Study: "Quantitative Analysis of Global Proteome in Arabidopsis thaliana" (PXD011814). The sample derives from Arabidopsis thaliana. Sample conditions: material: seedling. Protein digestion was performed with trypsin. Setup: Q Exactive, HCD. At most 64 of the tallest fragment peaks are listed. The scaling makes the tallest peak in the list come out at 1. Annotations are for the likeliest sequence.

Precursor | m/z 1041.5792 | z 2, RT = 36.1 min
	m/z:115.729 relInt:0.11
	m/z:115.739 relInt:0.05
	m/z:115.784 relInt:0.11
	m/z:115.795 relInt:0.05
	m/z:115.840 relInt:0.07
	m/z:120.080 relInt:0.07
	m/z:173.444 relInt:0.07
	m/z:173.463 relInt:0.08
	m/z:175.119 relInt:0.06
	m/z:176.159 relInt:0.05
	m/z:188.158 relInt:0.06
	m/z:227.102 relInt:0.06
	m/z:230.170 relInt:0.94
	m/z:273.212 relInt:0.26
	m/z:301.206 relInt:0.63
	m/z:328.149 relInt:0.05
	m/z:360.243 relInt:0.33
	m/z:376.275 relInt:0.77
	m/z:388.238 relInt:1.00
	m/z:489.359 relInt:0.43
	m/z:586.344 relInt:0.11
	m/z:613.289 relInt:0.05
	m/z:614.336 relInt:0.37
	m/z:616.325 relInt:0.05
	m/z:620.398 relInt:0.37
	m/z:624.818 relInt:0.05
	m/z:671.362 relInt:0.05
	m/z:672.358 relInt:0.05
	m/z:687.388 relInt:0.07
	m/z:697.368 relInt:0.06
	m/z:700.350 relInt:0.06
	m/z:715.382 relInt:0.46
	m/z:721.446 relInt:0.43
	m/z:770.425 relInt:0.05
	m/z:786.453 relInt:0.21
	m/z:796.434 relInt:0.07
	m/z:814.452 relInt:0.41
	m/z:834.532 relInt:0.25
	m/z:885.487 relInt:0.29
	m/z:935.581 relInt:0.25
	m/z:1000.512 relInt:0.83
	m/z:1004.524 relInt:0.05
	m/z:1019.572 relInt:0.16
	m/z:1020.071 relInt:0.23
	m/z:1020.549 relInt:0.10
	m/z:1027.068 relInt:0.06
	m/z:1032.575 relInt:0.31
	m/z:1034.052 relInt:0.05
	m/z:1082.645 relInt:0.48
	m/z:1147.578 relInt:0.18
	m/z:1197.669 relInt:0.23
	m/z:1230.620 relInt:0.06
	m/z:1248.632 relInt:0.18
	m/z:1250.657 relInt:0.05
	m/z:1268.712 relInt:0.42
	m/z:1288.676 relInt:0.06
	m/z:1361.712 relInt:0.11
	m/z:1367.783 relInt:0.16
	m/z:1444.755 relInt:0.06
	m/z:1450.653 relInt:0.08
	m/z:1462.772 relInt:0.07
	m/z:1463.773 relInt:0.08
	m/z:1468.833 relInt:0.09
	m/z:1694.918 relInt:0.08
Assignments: y1 +K(+229.16) = 376.275; y2 +L = 489.359; y3 +M = 620.398; y4 +T = 721.446; y5 +L = 834.532; y6 +T = 935.581; y7 +F = 1082.645; y8 +D = 1197.669; y9 +A = 1268.712; y10 +V = 1367.783; y11 +T = 1468.833; y13 +PE = 1694.918; b1 +(+229.16)-A = 301.206; b2 +S = 388.238; b4 +PE = 614.336; b5 +T = 715.382; b6 +V = 814.452; b7 +A = 885.487; b8 +D = 1000.512; b9 +F = 1147.578; b10 +T = 1248.632; b11 +L = 1361.712; b12 +T = 1462.772; b5-H2O = 697.368; b6-H2O = 796.434; b10-H2O = 1230.620; b12-H2O = 1444.755; a1 = 273.212; a2 = 360.243; a5 = 687.388; a6 = 786.453; precursor-H2O^2 = 1032.575; int. PE = 227.102; int. PET = 328.149; imm(F) = 120.080; cleaved tag = 230.170; b12 iso1 = 1463.773
Candidate sequences:
1. (+229.16)-ASPETVADFTLTMLK(+229.16) (confidence 0.99)
Molecular formula: C88[13C]8H158N18[15N]2O28S
Calculated mass: 2081.1484 Da
Backbone bonds with an ion: 13 of 14